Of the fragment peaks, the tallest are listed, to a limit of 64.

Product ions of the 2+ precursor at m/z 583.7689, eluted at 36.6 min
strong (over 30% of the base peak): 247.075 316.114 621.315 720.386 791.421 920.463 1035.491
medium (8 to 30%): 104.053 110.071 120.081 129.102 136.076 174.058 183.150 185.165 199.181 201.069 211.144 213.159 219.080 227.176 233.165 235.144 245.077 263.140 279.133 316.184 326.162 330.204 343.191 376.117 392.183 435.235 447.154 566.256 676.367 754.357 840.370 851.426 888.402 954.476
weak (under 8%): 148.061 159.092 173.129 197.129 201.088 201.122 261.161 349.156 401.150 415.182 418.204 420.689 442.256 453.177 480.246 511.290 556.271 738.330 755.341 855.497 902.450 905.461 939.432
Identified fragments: 279.133 [y2 +PY] | 435.235 [y3 +R] | 621.315 [y4 +W] | 720.386 [y5 +V] | 791.421 [y6 +A] | 920.463 [y7 +E] | 1035.491 [y8 +D] | 247.075 [b2 +MD] | 376.117 [b3 +E] | 447.154 [b4 +A] | 888.402 [b7 +VWR] | 902.450 [y7-H2O] | 219.080 [a2] | 201.088 [int. EA] | 245.077 [int. DE] | 316.114 [int. DEA] | 415.182 [int. DEAV] | 442.256 [int. VWR] | 104.053 [M immonium] | 136.076 [Y immonium] | 159.092 [W immonium]
Assignment: MDEAVWRPY 99%
Mods: none; Elemental formula: C53H75N13O15S; Error: +0.5 ppm; Bond coverage: 7 of 8; Order not shown by the fragments: P8-Y9

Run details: Conditions of this sample: run type: standard. Which fragmentation method? HCD. Material: synthetic peptides.